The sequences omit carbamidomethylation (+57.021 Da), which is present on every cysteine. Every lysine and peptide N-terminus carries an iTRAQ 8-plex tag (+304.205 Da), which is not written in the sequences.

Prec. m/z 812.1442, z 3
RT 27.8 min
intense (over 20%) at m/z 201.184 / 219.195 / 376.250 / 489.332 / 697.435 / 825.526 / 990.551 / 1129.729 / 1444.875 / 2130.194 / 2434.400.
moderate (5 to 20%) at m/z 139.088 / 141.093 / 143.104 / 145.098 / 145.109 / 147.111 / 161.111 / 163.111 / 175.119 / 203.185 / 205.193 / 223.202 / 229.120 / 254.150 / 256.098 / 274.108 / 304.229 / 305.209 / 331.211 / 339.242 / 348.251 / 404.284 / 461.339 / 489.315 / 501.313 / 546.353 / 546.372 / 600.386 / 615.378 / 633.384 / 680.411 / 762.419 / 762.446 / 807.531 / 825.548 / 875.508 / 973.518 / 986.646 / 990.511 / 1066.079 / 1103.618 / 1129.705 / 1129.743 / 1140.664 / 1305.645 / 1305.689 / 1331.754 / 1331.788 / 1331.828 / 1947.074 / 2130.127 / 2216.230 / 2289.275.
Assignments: 175.119 y(1), 254.150 PVG internal, 305.209 cleaved tag, 331.211 y(3), 348.251 a(1), 376.250 b(1), 461.339 a(2), 489.332 b(2), 501.313 y(5), 546.353 b(3), 600.386 y(6), 615.378 b(4)-H2O, 633.384 b(4), 680.411 y(7)-NH3, 697.435 y(7), 762.419 b(5), 875.508 b(6), 990.551 b(7), 1103.618 b(8), 1129.729 y(8), 1305.689 b(10), 1331.788 y(10), 1444.875 y(11), 2434.400 precursor
Suggested sequence: AIGSELDLSDKPVGLGVR
Est. probability: 99%
Other possibilities: none close
PTMs: only the fixed ones; Monoisotopic mass: 2433.4052 Da; Mass error: +2.3 ppm; Explained intensity: 55%; Bonds covered: 14 of 17; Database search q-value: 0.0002; Precursor neutral mass: 2433.411 Da; Residues whose order the peaks leave open: S9-D10, G14-L15, G16-V17

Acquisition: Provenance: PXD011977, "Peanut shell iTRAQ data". The sample under study is from Arachis hypogaea. The digestion used trypsin. Spectra from TripleTOF 5600.